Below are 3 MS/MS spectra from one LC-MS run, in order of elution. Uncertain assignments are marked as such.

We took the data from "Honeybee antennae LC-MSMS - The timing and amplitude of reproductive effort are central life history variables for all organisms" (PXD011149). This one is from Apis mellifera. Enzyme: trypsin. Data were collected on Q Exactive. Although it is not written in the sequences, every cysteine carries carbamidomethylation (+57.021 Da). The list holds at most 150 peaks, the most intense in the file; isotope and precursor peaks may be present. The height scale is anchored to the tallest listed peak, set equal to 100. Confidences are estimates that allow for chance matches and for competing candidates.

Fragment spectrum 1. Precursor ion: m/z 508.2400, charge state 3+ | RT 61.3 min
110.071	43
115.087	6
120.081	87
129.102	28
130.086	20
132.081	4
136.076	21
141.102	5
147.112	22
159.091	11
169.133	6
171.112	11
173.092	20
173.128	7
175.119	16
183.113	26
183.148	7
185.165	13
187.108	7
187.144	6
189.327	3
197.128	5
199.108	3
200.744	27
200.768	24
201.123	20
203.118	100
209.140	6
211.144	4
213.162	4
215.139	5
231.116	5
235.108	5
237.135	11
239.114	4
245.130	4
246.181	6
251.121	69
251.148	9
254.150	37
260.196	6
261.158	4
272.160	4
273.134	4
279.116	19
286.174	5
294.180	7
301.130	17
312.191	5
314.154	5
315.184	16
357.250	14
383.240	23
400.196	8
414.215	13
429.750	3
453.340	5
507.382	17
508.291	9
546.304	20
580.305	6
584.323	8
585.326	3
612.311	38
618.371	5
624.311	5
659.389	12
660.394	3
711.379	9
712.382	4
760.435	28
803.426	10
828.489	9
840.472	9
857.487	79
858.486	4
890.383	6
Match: not identified
Measured neutral mass: 1521.698 Da

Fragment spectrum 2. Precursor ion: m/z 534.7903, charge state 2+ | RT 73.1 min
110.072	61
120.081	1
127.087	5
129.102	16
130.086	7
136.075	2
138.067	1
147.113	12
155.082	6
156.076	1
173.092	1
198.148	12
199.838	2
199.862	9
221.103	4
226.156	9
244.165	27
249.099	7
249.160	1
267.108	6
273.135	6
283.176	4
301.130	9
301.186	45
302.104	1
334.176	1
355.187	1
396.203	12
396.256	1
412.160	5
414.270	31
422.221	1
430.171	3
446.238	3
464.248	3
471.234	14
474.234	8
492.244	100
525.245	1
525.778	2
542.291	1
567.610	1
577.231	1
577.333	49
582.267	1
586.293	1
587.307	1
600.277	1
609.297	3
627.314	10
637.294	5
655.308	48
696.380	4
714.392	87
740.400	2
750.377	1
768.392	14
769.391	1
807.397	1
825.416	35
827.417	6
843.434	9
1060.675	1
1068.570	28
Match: KYDFTIGPK
Posterior probability: 40%
Measured neutral mass: 1067.566 Da
Explained peaks: imm(F) at 120.081, y(1)-H2O at 129.102, y(1)-NH3 at 130.086, imm(Y) at 136.075, y(1) at 147.113, y(2)-H2O at 226.156, y(2) at 244.165, y(5)-H2O^2+ at 249.160, y(3)-H2O at 283.176, y(3) at 301.186, y(4) at 414.270, a(5) at 627.314, b(5)-H2O at 637.294, b(5) at 655.308, a(6) at 740.400, b(6)-H2O at 750.377, b(6) at 768.392, b(6) isotope at 769.391, b(7)-H2O at 807.397, b(7) at 825.416, precursor at 1068.570

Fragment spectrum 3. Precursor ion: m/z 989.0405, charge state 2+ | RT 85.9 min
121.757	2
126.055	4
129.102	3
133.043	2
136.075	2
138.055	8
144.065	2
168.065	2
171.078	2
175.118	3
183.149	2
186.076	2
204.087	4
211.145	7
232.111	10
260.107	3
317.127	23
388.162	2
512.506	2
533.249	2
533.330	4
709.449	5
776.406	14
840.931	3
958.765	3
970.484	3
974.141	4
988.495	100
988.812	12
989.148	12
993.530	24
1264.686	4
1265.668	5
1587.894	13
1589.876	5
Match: not identified
Measured neutral mass: 1976.066 Da